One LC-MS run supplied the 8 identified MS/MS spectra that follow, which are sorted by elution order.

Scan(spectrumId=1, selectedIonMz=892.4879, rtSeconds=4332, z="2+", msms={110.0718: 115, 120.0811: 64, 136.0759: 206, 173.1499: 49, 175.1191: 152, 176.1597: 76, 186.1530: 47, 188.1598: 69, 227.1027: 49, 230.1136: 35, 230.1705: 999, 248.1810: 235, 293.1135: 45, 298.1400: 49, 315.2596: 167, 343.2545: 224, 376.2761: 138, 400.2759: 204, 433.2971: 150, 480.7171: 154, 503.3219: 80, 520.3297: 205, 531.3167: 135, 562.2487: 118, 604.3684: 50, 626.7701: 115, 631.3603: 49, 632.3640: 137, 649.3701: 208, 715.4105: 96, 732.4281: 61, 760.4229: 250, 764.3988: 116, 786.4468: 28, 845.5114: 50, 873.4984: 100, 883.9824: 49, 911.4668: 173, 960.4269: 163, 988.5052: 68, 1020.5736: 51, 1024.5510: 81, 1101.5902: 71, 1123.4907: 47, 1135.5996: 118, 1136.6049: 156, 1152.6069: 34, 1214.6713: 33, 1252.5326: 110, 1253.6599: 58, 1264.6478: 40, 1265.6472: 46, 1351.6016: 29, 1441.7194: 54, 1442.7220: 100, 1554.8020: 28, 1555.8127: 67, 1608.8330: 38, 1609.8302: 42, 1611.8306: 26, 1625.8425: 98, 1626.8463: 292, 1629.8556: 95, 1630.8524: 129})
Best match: [TMT6plex]-LGMTQIFDESGK[TMT6plex]
Probability correct: 99%
Alternatives: n/a
PTMs: a TMT 6/10/11-plex tag on the N-terminus and a TMT 6/10/11-plex tag on K12 | Monoisotopic mass: 1782.9592 Da | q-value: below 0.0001 | From protein: Large ribosomal subunit protein uL3 (rplC, Q31L07) | Residues: 10-21
Annotation:
120.0811	immonium F
230.1705	intact tag
315.2596	a1
343.2545	b1
376.2761	y1
400.2759	b2
433.2971	y2
503.3219	a3
520.3297	y3
531.3167	b3
604.3684	a4
631.3603	y4-18
632.3640	b4
649.3701	y4
732.4281	a5
760.4229	b5
764.3988	y5
845.5114	a6
873.4984	b6
911.4668	y6
1020.5736	b7
1024.5510	y7
1135.5996	b8
1136.6049	b8 13C
1152.6069	y8
1253.6599	y9
1264.6478	b9
1265.6472	b9 13C
1441.7194	y11

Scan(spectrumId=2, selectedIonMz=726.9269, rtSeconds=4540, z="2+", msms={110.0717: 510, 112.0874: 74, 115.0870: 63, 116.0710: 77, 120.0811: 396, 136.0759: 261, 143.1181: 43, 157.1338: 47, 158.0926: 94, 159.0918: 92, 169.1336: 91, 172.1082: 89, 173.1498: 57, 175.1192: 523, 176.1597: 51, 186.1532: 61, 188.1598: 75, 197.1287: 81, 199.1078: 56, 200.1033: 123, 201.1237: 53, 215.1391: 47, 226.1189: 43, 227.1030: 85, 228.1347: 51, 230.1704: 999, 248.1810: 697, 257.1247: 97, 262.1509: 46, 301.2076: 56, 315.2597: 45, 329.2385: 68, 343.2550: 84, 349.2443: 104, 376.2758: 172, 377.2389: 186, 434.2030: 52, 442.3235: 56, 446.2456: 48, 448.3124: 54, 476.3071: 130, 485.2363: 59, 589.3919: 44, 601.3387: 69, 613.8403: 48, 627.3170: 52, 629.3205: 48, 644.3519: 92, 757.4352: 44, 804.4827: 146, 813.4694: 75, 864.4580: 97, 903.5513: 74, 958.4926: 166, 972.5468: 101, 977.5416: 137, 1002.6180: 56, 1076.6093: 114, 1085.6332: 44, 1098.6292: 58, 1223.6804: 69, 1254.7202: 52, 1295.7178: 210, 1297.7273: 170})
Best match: [TMT6plex]-FVLGGTVVFER
Probability correct: 99%
Alternatives: n/a
PTMs: a TMT 6/10/11-plex tag on the N-terminus | Monoisotopic mass: 1451.8339 Da | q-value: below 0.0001
Annotation:
112.0874	immonium R-17
120.0811	immonium F
158.0926	y1-17
175.1192	y1
228.1347	internal LGG
230.1704	intact tag
349.2443	a1
377.2389	b1
434.2030	y3-17
448.3124	a2
476.3071	b2
589.3919	b3
804.4827	b6
864.4580	y8
903.5513	b7
977.5416	y9
1002.6180	b8
1076.6093	y10

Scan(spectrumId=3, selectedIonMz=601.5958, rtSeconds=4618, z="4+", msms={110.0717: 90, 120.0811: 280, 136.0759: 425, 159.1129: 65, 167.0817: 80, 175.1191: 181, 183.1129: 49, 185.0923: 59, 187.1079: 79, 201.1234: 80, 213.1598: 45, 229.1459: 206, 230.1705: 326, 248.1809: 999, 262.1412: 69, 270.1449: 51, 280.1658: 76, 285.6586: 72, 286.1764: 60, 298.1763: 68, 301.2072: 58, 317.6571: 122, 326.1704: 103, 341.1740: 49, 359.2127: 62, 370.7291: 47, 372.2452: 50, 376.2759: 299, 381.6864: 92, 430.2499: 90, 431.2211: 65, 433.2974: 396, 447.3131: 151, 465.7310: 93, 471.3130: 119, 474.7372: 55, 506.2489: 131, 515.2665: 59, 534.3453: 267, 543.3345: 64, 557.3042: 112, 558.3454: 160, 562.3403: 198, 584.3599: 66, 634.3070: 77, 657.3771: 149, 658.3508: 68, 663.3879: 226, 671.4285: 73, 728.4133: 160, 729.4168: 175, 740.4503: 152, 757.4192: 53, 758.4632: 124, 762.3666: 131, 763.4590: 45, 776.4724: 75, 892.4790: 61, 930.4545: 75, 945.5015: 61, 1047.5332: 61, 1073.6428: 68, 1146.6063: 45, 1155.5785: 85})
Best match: [TMT6plex]-EM[Oxidation]QQVSVVIAPSLLTEGK[TMT6plex]
Probability correct: 99%
Alternatives: n/a
PTMs: a TMT 6/10/11-plex tag on the N-terminus, oxidation on M2 and a TMT 6/10/11-plex tag on K18 | Monoisotopic mass: 2402.3496 Da | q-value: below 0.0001 | From protein: IMP dehydrogenase related 2 (Synpcc7942_1831, Q31M58) | Residues: 358-375
Annotation:
230.1705	intact tag
280.1658	internal PSL-18
286.1764	internal VSV
298.1763	internal PSL
359.2127	b1
376.2759	y1
433.2974	y2
506.2489	b2
562.3403	y3
634.3070	b3
663.3879	y4
758.4632	y5-18
762.3666	b4
763.4590	y13-17^2+
776.4724	y5
930.4545	b6-18
1047.5332	b7
1073.6428	y8
1146.6063	b8
Probably mixed in: [TMT6plex]-AEINAYFDISAK[TMT6plex] [z=3] - b2 430.2499, y2 447.3131, y3 534.3453, b3 543.3345, b4 657.3771, b5 728.4133

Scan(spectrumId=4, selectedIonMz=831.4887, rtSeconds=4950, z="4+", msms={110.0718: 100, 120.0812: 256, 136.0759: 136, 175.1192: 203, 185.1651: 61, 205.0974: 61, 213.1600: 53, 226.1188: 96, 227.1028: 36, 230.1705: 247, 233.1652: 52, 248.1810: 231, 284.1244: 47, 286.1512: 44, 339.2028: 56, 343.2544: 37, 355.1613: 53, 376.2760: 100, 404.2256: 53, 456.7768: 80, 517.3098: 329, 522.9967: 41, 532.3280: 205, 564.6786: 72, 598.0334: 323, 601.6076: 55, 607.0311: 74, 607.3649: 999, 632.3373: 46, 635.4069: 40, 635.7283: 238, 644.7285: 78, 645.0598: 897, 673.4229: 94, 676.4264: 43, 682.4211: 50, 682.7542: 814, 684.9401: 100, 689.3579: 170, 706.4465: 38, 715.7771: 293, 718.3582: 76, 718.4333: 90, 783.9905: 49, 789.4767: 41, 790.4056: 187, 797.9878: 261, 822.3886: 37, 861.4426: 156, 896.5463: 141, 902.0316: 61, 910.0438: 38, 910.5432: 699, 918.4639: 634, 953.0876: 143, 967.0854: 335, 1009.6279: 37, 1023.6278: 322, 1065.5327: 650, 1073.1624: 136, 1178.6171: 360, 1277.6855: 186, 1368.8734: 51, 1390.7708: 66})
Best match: [TMT6plex]-IGLRQDK[TMT6plex]VPEPQILVIFGATGDLTQR
Probability correct: 99%
Alternatives: n/a
PTMs: a TMT 6/10/11-plex tag on the N-terminus and a TMT 6/10/11-plex tag on K7 | Monoisotopic mass: 3321.9178 Da | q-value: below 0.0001 | From protein: Glucose-6-phosphate 1-dehydrogenase (zwf, P29686) | Residues: 12-37
Annotation:
120.0812	immonium F
175.1192	y1
185.1651	internal LV-28
205.0974	internal FG
213.1600	internal LV
226.1188	internal PQ
227.1028	internal PE
230.1705	intact tag
286.1512	y2-17
339.2028	internal PQI
343.2544	b1
355.1613	internal EPQ
404.2256	y3
456.7768	b6^2+
517.3098	y4
532.3280	b10^3+
564.6786	b11^3+
607.3649	b12^3+
632.3373	y5
635.4069	b7^2+
645.0598	b13^3+
676.4264	b8-17^2+
682.7542	b14^3+
684.9401	b8^2+
689.3579	y6
715.7771	b15^3+
789.4767	b10-17^2+
790.4056	y7
797.9878	b10^2+
861.4426	y8
902.0316	b12-17^2+
910.5432	b12^2+
918.4639	y9
967.0854	b13^2+
1023.6278	b14^2+
1065.5327	y10
1073.1624	b15^2+
1178.6171	y11
1277.6855	y12
1368.8734	b8
1390.7708	y13

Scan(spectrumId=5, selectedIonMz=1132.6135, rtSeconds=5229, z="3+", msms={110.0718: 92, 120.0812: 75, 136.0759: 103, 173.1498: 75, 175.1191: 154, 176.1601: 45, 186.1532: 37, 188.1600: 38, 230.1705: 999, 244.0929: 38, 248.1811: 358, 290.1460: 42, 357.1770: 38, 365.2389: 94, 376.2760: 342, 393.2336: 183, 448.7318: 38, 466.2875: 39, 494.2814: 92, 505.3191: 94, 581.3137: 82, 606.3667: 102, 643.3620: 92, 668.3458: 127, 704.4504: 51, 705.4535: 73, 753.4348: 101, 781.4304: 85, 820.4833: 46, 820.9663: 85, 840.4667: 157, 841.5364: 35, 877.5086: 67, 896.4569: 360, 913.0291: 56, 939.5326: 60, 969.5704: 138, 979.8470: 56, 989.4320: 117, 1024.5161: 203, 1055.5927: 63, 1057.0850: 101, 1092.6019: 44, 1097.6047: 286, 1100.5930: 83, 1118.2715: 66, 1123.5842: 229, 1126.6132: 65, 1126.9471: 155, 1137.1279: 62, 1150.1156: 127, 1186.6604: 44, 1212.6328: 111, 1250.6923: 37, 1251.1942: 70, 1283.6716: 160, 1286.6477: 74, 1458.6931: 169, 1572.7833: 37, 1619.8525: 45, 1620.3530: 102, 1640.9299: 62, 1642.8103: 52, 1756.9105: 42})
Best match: [TMT6plex]-YTSSLDQVYGDLALK[TMT6plex]ADGTVSFTEK[TMT6plex]
Probability correct: 99%
Alternatives: n/a
PTMs: a TMT 6/10/11-plex tag on the N-terminus, a TMT 6/10/11-plex tag on K15 and a TMT 6/10/11-plex tag on K25 | Monoisotopic mass: 3394.8117 Da | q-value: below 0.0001 | From protein: Photosystem II extrinsic protein O (psbO, P11472) | Residues: 102-126
Annotation:
120.0812	immonium F
136.0759	immonium Y
230.1705	intact tag
244.0929	internal DQ
357.1770	internal LDQ
365.2389	a1
376.2760	y1
393.2336	b1
466.2875	a2
494.2814	b2
505.3191	y2
581.3137	b3
606.3667	y3
668.3458	b4
753.4348	y4
781.4304	b5
820.9663	y11^2+
840.4667	y5
877.5086	y12^2+
896.4569	b6
913.0291	y13^2+
939.5326	y6
969.5704	y14^2+
1024.5161	b7
1055.5927	y16^2+
1057.0850	b15^2+
1092.6019	b16^2+
1097.6047	y8
1123.5842	b8
1126.6132	prec-18^3+
1126.9471	prec-18^3+ 13C
1137.1279	y17^2+
1150.1156	b17^2+
1186.6604	y18^2+
1212.6328	y9
1250.6923	y19^2+
1251.1942	y19^2+ 13C
1283.6716	y10
1286.6477	b9
1458.6931	b11
1640.9299	y11
1642.8103	b13

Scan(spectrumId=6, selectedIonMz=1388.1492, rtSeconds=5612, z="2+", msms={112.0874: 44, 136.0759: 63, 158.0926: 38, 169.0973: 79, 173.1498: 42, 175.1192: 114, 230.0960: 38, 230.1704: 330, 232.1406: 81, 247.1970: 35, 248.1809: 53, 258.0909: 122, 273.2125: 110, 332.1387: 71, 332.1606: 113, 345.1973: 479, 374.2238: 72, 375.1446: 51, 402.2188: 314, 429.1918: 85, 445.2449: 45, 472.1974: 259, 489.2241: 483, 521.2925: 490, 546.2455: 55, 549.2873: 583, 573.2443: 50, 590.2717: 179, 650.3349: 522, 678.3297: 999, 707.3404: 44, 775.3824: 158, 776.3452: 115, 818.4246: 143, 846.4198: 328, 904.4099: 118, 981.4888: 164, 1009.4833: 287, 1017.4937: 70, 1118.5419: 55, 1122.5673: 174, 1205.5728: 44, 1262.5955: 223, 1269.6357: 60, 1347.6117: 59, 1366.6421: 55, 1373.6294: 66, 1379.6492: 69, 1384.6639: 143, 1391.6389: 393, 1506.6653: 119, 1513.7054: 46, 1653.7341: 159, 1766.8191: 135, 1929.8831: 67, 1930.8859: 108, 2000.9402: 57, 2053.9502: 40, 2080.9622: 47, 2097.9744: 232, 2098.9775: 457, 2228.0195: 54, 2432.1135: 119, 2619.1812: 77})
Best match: [TMT6plex]-DGFEPAYLFDEGSTIQWTPC[Carbamidomethyl]GR
Probability correct: 99%
Alternatives: n/a
PTMs: a TMT 6/10/11-plex tag on the N-terminus and carbamidomethylation on C20 | Monoisotopic mass: 2774.2849 Da | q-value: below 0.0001
Annotation:
112.0874	immonium R-17
136.0759	immonium Y
158.0926	y1-17
169.0973	internal PA
175.1192	y1
230.0960	internal PC[Carbamidomethyl]-28
230.1704	intact tag
232.1406	y2
258.0909	internal PC[Carbamidomethyl]
332.1606	internal PAY
345.1973	b1
374.2238	a2
375.1446	y3-17
402.2188	b2
445.2449	internal PAYL
472.1974	y4-17
489.2241	y4
521.2925	a3
549.2873	b3
573.2443	y5-17
590.2717	y5
650.3349	a4
678.3297	b4
707.3404	internal PAYLFD
775.3824	b5
776.3452	y6
818.4246	a6
846.4198	b6
904.4099	y7
981.4888	a7
1009.4833	b7
1017.4937	y8
1118.5419	y9
1122.5673	b8
1205.5728	y10
1262.5955	y11
1269.6357	b9
1366.6421	b10-18
1373.6294	y12-18
1379.6492	prec-17^2+
1384.6639	b10
1391.6389	y12
1506.6653	y13
1513.7054	b11
1653.7341	y14
1766.8191	y15
1929.8831	y16
1930.8859	y16 13C
2080.9622	y18-17
2097.9744	y18
2098.9775	y18 13C

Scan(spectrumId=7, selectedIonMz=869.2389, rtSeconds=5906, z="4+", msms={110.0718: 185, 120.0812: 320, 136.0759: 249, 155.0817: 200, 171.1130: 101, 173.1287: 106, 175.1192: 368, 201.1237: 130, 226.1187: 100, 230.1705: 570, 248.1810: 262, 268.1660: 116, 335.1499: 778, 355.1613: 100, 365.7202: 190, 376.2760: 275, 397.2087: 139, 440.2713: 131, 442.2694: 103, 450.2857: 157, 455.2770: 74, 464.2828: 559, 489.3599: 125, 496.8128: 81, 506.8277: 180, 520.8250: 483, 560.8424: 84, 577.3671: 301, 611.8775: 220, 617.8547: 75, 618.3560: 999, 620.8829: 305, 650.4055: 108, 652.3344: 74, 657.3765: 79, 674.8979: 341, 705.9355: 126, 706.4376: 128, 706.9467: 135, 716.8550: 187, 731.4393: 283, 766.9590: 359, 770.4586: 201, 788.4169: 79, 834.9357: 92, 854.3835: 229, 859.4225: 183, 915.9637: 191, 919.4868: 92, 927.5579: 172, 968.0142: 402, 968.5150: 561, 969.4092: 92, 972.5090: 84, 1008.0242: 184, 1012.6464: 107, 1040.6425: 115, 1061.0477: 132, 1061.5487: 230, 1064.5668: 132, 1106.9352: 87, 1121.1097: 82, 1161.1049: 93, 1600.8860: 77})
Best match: [TMT6plex]-RQAITQLLSLGEPGIEVLK[TMT6plex]DYLQDC[Carbamidomethyl]R
Probability correct: 90%
Alternatives: n/a
PTMs: a TMT 6/10/11-plex tag on the N-terminus, a TMT 6/10/11-plex tag on K19 and carbamidomethylation on C25 | Monoisotopic mass: 3472.9118 Da | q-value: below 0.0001 | From protein: GUN4-like domain-containing protein (Synpcc7942_1883, Q31M06) | Residues: 28-53
Annotation:
136.0759	immonium Y
175.1192	y1
230.1705	intact tag
268.1660	internal PGI
335.1499	y2
397.2087	internal LGEP
442.2694	internal QLLS
455.2770	b6-18^2+
464.2828	b6^2+
520.8250	b7^2+
577.3671	b8^2+
611.8775	b9-18^2+
620.8829	b9^2+
705.9355	b11^2+
706.4376	b11^2+ 13C
770.4586	b12^2+
854.3835	y6
919.4868	y13^2+
927.5579	b6
968.0142	y14^2+
968.5150	y14^2+ 13C
969.4092	y7
1012.6464	a7
1040.6425	b7
1061.0477	y16^2+
1061.5487	y16^2+ 13C
1161.1049	y18^2+

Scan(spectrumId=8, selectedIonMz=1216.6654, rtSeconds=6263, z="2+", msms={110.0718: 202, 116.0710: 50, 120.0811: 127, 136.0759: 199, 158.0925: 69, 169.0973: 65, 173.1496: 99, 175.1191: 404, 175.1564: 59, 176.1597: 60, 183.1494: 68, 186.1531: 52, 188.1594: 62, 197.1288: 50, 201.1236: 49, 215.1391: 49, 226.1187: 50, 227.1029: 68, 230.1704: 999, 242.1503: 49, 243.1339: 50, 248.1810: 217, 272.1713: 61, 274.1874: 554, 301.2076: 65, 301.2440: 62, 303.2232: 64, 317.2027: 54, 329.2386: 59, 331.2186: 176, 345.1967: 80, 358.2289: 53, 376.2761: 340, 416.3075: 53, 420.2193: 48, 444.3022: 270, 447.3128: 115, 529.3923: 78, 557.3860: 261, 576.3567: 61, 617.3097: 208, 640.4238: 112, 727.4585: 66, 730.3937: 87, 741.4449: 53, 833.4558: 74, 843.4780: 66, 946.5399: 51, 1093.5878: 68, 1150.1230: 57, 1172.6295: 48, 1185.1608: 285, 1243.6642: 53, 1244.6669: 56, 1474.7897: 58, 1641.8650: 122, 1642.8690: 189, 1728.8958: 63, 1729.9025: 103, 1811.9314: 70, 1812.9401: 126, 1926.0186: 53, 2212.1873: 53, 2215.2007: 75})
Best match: [TMT6plex]-TLLM[Oxidation]SPAMVAAAAIAGEVTDVR
Probability correct: 90%
Alternatives: n/a
PTMs: a TMT 6/10/11-plex tag on the N-terminus and oxidation on M4 | Monoisotopic mass: 2431.3018 Da | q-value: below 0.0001 | From protein: 3-isopropylmalate dehydratase large subunit (leuC, Q31LZ1) | Residues: 443-464
Annotation:
158.0925	y1-17
175.1191	y1
230.1704	intact tag
242.1503	internal VAA
274.1874	y2
303.2232	a1
331.2186	b1
416.3075	a2
444.3022	b2
529.3923	a3
557.3860	b3
640.4238	b4-64
727.4585	b5-64
1172.6295	y12
1243.6642	y13
1244.6669	y13 13C
1641.8650	y17
1642.8690	y17 13C
1728.8958	y18
1729.9025	y18 13C
1811.9314	y19-64
1812.9401	y19-64 13C

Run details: The sample was sourced from Synechococcus elongatus PCC 7942 = FACHB-805. Acetone precipitation, TFE-assisted reduction/alkylation, trypsin/LysC digestion, C18 StageTip cleanup, TMT labelling and pooling; nanoLC C18 125-min gradient on Q Exactive HF-X, top-15 HCD DDA. Sample conditions: strain: PCC 7942; method: TMT labelling, nanoLC-MS/MS Q Exactive HF-X, HCD DDA; mixed conditions: uninduced, 2 h induced, 4 h induced degron system (3 replicates each). Proteolytic enzyme: trypsin.